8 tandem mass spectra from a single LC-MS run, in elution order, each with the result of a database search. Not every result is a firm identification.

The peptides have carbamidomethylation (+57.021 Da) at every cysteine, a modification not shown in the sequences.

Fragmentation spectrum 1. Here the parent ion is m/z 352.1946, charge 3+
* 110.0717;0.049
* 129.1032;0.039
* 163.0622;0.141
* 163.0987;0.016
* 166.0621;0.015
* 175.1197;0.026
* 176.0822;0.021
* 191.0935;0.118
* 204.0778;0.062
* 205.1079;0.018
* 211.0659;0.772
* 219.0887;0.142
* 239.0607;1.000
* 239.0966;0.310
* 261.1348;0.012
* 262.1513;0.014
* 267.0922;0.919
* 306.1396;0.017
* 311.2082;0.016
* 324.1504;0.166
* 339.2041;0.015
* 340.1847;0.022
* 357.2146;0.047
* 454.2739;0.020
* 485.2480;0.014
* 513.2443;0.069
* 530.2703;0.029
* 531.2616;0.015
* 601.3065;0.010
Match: KLDPAQS(-18.01)ASR
Match confidence: 35%
Peak annotations:
  513.2443 y5-NH3
  357.2146 b3
  530.2703 y5
  175.1197 y1
  340.1847 b3-NH3
  339.2041 b3-H2O
  262.1513 y2
  601.3065 y6

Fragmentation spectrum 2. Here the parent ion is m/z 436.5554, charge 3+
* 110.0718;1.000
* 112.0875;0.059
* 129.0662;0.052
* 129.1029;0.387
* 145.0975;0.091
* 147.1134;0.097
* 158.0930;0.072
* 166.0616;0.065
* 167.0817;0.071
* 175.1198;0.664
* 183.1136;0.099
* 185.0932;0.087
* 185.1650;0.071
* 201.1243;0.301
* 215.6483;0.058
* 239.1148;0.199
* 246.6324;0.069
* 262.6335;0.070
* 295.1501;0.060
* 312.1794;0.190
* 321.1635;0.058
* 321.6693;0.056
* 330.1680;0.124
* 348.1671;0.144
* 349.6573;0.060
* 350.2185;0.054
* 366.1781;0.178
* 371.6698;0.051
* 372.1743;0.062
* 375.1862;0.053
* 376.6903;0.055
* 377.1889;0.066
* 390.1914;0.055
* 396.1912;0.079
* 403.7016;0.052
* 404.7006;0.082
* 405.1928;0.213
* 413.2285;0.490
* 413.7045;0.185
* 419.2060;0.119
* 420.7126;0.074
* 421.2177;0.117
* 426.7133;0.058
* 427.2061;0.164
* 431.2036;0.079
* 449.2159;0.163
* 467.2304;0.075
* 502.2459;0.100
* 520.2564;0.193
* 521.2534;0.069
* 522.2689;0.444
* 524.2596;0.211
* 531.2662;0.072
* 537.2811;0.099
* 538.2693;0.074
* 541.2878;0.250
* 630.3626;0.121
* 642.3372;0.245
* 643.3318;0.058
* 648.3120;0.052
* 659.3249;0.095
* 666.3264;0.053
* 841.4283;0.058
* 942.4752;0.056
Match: EVHTAQTQTHR
Match confidence: 99%
Peak annotations:
  110.0718 imm(H)
  175.1198 y1
  413.2285 y3
  201.1243 a2
  541.2878 y4
  642.3372 y5
  524.2596 y4-NH3
  239.1148 int HT
  520.2564 b5-H2O
  312.1794 y2
  366.1781 b3
  449.2159 b4-H2O
  348.1671 b3-H2O
  421.2177 y7^2
  396.1912 y3-NH3
  467.2304 b4
  538.2693 b5
  531.2662 y9-H2O^2
  158.0930 y1-NH3
  262.6335 y4-NH3^2
  377.1889 y6-NH3^2
  295.1501 y2-NH3
  112.0875 imm(R-NH3)
  841.4283 y7
  321.6693 y5^2
  942.4752 y8
  376.6903 y6-H2O^2
  375.1862 b7-H2O^2
  666.3264 b6
  648.3120 b6-H2O

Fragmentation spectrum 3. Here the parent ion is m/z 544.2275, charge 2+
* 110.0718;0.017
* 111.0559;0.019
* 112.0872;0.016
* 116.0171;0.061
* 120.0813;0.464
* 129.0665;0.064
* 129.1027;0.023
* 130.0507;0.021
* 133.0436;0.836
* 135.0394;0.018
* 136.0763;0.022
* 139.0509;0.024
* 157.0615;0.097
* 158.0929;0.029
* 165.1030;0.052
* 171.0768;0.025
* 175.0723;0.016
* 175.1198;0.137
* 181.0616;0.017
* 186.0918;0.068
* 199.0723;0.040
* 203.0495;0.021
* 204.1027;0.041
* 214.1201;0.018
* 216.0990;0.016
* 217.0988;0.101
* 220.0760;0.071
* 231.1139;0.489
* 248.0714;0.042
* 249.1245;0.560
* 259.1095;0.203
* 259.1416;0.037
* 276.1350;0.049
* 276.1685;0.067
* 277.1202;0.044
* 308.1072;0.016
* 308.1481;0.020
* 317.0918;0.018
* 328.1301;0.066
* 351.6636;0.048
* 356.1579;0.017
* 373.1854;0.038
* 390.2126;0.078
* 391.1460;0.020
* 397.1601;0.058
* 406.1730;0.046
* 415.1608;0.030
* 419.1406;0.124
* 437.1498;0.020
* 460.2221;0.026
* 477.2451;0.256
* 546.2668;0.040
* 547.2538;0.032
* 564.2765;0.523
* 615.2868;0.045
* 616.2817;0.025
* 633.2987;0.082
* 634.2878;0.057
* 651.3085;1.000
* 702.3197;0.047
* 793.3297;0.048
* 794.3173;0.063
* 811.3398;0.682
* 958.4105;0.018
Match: EFCSSSNTR
Match confidence: 99%
Peak annotations:
  651.3085 y6
  133.0436 imm(C(cam))
  811.3398 y7
  249.1245 a2
  564.2765 y5
  120.0813 imm(F)
  477.2451 y4
  259.1095 b2-H2O
  175.1198 y1
  419.1406 b3-H2O
  157.0615 int SS-H2O
  633.2987 y6-H2O
  390.2126 y3
  220.0760 int CS-CO
  276.1685 y2
  794.3173 y7-NH3
  634.2878 y6-NH3
  793.3297 y7-H2O
  406.1730 y7^2
  277.1202 b2
  248.0714 int CS
  546.2668 y5-H2O
  373.1854 y3-NH3
  259.1416 y2-NH3
  547.2538 y5-NH3
  158.0929 y1-NH3
  460.2221 y4-NH3
  437.1498 b3
  958.4105 y8
  175.0723 int SS
  308.1072 int FC
  216.0990 int NT
  112.0872 imm(R-NH3)

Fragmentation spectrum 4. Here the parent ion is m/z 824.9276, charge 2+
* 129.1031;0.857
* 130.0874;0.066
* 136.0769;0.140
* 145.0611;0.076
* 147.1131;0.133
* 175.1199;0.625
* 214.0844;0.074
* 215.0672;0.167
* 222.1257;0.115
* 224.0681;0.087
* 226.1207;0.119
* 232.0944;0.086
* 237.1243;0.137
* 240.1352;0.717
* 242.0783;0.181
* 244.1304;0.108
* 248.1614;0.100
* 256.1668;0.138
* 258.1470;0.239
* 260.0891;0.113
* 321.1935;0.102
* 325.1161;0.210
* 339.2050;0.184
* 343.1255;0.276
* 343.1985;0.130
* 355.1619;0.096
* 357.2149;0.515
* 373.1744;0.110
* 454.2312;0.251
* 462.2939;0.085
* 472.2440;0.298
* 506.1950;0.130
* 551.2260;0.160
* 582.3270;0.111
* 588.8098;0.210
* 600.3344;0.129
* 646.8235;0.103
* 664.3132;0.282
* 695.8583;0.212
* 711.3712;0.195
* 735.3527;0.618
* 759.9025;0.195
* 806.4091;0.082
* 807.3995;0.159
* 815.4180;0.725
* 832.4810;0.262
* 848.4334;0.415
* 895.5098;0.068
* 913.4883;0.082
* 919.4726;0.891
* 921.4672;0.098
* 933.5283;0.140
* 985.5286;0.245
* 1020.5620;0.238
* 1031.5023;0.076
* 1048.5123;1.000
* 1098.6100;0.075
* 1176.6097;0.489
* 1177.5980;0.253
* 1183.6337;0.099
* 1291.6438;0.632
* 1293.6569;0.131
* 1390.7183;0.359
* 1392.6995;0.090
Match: EKVDKEALALCTDR as its M+1 isotope
Match confidence: 99%
Peak annotations:
  1048.5123 y9
  919.4726 y8
  815.4180 parent-H2O^2
  240.1352 b2-H2O
  1291.6438 y11
  175.1199 y1
  735.3527 y6
  357.2149 b3
  1176.6097 y10
  848.4334 y7
  1390.7183 y12
  472.2440 b4
  664.3132 y5
  454.2312 b4-H2O
  258.1470 b2
  695.8583 y12^2
  588.8098 y10^2
  759.9025 y13^2
  711.3712 b6-H2O
  339.2050 b3-H2O
  551.2260 y4
  256.1668 int ALA
  343.1985 int KVD
  600.3344 b5
  582.3270 b5-H2O
  373.1744 int DKE
  244.1304 int DK
  355.1619 int DKE-H2O
  1031.5023 y9-NH3

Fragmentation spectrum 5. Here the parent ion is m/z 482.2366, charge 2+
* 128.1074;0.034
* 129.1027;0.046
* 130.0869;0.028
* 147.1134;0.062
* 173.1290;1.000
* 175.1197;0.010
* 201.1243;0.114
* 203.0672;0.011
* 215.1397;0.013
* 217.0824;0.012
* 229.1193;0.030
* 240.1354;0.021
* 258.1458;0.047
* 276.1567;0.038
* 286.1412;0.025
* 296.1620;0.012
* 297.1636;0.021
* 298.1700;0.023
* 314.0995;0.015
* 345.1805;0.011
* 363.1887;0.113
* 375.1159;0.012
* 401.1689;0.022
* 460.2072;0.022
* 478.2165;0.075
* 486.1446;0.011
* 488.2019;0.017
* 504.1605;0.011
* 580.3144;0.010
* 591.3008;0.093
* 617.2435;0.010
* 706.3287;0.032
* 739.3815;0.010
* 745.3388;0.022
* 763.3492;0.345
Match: SLGDIDSEK
Match confidence: 99%
Peak annotations:
  173.1290 a2
  763.3492 y7
  201.1243 b2
  363.1887 y3
  591.3008 y5
  478.2165 y4
  147.1134 y1
  258.1458 b3
  129.1027 y1-H2O
  276.1567 y2
  706.3287 y6
  229.1193 int DI
  130.0869 y1-NH3
  286.1412 int LGD
  460.2072 y4-H2O
  745.3388 y7-H2O
  401.1689 int GDID
  240.1354 b3-H2O
  217.0824 int SE
  203.0672 int DS
  345.1805 y3-H2O

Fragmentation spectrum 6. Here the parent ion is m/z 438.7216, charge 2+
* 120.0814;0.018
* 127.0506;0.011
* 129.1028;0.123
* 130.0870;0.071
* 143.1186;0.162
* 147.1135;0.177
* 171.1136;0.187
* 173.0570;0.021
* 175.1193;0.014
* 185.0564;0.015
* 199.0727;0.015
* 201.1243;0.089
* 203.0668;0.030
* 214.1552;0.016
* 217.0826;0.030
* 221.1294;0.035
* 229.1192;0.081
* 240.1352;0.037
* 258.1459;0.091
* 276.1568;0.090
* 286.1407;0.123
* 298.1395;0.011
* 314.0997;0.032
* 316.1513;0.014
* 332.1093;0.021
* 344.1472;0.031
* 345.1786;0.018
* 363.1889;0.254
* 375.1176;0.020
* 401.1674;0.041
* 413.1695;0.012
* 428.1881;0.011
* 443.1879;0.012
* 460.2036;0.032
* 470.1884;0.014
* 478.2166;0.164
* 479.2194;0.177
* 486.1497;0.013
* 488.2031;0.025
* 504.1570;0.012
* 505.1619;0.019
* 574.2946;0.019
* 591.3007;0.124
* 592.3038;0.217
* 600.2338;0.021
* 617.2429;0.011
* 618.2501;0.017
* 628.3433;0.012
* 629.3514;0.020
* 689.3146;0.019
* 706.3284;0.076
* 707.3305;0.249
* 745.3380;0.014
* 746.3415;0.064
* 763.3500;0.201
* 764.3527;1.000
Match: LGDIDSEK
Match confidence: 99%
Peak annotations:
  363.1889 y3
  763.3500 y7
  171.1136 b2
  147.1135 y1
  478.2166 y4
  143.1186 a2
  591.3007 y5
  286.1407 b3
  129.1028 y1-H2O
  258.1459 a3
  276.1568 y2
  201.1243 int DI-CO
  229.1192 int DI
  706.3284 y6
  130.0870 y1-NH3
  401.1674 int GDID
  314.0997 int DSE-H2O
  460.2036 y4-H2O
  344.1472 int DID
  217.0826 int SE
  203.0668 int DS
  173.0570 int GD
  332.1093 int DSE
  345.1786 y3-H2O
  185.0564 int DS-H2O
  199.0727 int SE-H2O
  316.1513 int IDS
  745.3380 y7-H2O
  298.1395 int IDS-H2O

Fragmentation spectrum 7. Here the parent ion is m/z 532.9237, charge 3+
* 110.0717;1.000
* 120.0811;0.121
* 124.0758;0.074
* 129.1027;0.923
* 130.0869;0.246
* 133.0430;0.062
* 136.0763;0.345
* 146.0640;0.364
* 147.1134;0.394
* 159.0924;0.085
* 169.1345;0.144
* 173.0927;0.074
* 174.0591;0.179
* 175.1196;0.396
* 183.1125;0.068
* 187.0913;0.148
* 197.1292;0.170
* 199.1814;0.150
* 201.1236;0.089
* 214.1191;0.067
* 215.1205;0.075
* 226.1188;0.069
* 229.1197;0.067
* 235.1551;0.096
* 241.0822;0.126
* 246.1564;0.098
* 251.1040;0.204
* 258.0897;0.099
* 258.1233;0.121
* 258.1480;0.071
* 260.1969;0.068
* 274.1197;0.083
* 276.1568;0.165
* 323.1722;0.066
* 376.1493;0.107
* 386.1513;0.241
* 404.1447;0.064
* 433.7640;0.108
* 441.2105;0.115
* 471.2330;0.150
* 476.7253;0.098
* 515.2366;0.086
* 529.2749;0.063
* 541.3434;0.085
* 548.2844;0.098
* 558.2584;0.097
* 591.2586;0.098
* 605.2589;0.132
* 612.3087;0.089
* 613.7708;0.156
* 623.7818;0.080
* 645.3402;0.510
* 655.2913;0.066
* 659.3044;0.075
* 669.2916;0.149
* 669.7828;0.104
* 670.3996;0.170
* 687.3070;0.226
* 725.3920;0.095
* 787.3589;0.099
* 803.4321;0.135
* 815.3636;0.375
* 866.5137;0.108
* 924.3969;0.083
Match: M(+15.99)LLD(-18.01)SEQHPCQLK
Match confidence: 45%
Alternatives: M(+15.99)LLDS(-18.01)EQHPCQLK (25%); M(+15.99)LLDSE(-18.01)QHPCQLK (20%)
Peak annotations (top candidate):
  110.0717 imm(H)
  129.1027 y1-H2O
  645.3402 y5
  147.1134 y1
  815.3636 b7
  130.0869 y1-NH3
  386.1513 int PCQ
  687.3070 b6
  197.1292 b2-CH4SO
  471.2330 b4
  669.2916 b11^2
  605.2589 b10^2
  548.2844 y4
  558.2584 b5
  260.1969 y2
  323.1722 y5^2
  133.0430 imm(C(cam))

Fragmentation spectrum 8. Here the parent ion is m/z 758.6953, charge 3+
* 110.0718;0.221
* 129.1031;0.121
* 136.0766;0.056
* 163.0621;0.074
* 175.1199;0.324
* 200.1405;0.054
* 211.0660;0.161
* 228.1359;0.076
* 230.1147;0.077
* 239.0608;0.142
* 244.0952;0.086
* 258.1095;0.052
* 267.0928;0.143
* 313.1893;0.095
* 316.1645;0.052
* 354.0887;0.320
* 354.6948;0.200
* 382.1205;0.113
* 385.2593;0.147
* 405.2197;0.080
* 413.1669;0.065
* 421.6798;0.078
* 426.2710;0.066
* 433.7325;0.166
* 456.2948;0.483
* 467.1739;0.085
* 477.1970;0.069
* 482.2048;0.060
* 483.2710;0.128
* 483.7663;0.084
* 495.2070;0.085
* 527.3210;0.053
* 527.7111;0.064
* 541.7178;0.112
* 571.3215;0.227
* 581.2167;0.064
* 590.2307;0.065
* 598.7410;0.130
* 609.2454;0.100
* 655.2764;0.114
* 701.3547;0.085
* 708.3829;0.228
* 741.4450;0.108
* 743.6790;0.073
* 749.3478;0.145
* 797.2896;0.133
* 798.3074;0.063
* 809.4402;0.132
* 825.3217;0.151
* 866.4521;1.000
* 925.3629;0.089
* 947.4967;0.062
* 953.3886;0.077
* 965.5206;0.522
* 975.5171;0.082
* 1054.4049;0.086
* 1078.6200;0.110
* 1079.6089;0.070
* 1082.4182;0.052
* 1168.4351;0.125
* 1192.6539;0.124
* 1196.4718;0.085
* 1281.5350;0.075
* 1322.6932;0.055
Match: M(+15.99)HD(-18.01)LNTDQENLVGTHDAPIR
Match confidence: 55%
Peak annotations:
  866.4521 y8
  965.5206 y9
  456.2948 y4
  175.1199 y1
  708.3829 y6
  571.3215 y5
  110.0718 imm(H)
  354.6948 y6^2
  433.7325 y8^2
  825.3217 b7
  385.2593 y3
  267.0928 b2-H2O
  809.4402 y7
  598.7410 b10^2
  483.2710 y9^2
  1192.6539 y11
  655.2764 b11^2
  382.1205 b3
  541.7178 b9^2
  1078.6200 y10
  609.2454 b5
  244.0952 int DQ
  1196.4718 b10
  495.2070 b4
  405.2197 y7^2
  953.3886 b8
  230.1147 int QE-CO
  228.1359 int LN
  477.1970 b8^2
  590.2307 b10-NH3^2
  413.1669 b7^2
  200.1405 int LN-CO
  1082.4182 b9
  258.1095 int QE

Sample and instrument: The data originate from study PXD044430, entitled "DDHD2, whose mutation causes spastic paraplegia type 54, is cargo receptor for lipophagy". Species: Homo sapiens. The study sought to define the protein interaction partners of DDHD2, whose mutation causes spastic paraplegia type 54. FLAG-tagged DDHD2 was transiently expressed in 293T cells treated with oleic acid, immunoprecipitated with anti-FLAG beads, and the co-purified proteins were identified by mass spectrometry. Conditions of this sample: strain: 293T; material: cell lysate; genotype: FLAG-DDHD2 overexpression; treatment: oleic acid; extract: anti-FLAG immunoprecipitation. Peptides were generated by digestion with trypsin. Note that the data were acquired on Orbitrap Fusion Lumos with HCD fragmentation.